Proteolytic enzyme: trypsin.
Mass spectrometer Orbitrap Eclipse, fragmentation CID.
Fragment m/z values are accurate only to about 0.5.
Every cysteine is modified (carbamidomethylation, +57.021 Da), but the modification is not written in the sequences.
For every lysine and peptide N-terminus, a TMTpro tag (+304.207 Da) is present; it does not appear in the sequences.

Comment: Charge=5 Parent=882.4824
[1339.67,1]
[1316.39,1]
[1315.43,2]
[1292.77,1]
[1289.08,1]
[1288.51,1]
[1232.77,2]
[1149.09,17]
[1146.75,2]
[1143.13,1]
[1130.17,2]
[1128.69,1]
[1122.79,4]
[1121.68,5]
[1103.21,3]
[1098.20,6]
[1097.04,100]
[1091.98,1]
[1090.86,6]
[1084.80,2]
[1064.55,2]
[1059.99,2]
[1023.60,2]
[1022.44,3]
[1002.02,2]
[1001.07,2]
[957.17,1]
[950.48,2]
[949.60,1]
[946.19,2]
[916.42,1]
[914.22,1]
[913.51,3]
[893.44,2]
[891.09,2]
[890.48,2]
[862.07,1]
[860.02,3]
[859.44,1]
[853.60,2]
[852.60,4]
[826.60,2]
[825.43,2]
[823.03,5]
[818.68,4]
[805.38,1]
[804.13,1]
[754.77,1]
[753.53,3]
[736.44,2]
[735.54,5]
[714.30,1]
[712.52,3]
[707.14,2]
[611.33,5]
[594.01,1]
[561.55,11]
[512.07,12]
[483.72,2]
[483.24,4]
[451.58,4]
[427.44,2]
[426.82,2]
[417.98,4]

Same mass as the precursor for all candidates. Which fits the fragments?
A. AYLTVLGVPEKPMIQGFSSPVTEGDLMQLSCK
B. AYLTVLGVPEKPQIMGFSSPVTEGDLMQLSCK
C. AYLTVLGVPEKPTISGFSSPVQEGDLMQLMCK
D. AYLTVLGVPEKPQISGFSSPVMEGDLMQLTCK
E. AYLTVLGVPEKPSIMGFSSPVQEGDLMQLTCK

D, peptide AYLTVLGVPEKPQISGFSSPVMEGDLMQLTCK. Match counts for b and y ions: 12 for A, 13 for B, 11 for C, 18 for D and 14 for E.

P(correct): 99%
Annotated peaks:
m/z 451.58: y1
m/z 512.07: b7++
m/z 561.55: b8++
m/z 611.33: y2
m/z 712.52: y3
m/z 735.54: b4-H2O
m/z 736.44: b4-H2O isotope
m/z 753.53: b4
m/z 825.43: y4
m/z 826.60: y4 isotope
m/z 852.60: b5
m/z 853.60: b5 isotope
m/z 913.51: y13++
m/z 1064.55: y23+++
m/z 1084.80: y6
m/z 1097.04: y24+++
m/z 1121.68: b8
m/z 1122.79: b8 isotope
m/z 1149.09: y26+++